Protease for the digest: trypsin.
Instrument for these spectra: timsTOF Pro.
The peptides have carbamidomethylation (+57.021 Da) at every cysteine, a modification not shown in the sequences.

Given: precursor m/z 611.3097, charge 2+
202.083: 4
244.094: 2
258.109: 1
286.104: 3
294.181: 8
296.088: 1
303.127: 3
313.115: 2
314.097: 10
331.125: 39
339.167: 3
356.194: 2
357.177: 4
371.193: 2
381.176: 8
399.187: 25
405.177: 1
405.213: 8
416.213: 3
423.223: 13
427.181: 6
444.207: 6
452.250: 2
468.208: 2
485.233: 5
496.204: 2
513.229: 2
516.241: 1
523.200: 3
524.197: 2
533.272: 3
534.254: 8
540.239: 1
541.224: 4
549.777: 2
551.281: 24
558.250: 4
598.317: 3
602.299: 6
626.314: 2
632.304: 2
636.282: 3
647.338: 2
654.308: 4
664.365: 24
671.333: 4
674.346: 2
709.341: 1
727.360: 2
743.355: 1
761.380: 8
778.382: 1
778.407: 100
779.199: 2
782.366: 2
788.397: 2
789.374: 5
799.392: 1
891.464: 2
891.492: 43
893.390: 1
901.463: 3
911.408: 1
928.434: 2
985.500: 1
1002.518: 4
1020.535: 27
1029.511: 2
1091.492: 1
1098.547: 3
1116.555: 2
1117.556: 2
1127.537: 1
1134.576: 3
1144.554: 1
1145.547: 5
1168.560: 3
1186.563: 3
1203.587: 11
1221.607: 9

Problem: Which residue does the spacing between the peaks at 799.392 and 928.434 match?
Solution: gap=129.042; residue=glutamate (E); residue mass=129.043

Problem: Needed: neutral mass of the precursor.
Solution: (m/z − 1.00728) × 2 = 1220.605 Da.

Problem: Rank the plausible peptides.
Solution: SNEINLQEFK (high)

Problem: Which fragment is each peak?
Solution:
202.083	b2
244.094	internal NE
258.109	internal QE
294.181	y2
303.127	a3
313.115	b3-H2O
314.097	b3-NH3
331.125	b3
339.167	internal NEI-H2O
356.194	internal NLQ
357.177	internal NEI
371.193	internal LQE
405.177	internal QEF
405.213	y3-H2O
416.213	a4
423.223	y3
427.181	b4-NH3
444.207	b4
485.233	internal NLQE
533.272	y4-H2O
534.254	y4-NH3
540.239	b5-H2O
541.224	b5-NH3
551.281	y4
558.250	b5
602.299	precursor-H2O(2+)
647.338	y5-NH3
654.308	b6-NH3
664.365	y5
671.333	b6
761.380	y6-NH3
778.407	y6
782.366	b7-NH3
799.392	b7
891.492	y7
911.408	b8-NH3
928.434	b8
1002.518	y8-H2O
1020.535	y8
1117.556	y9-NH3
1134.576	y9
1221.607	precursor

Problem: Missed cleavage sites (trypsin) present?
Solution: Zero missed sites.

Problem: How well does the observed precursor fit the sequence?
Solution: m/z calculated: 611.3091. Resulting error: +0.9 ppm.

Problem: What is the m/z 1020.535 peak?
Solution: What appears at m/z 1020.535 is y8, namely the last 8 residues (EINLQEFK), charge 1+.

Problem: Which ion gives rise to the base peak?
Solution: Ion: y6. m/z: 778.407. Corresponds to the last 6 residues (NLQEFK), charge 1+.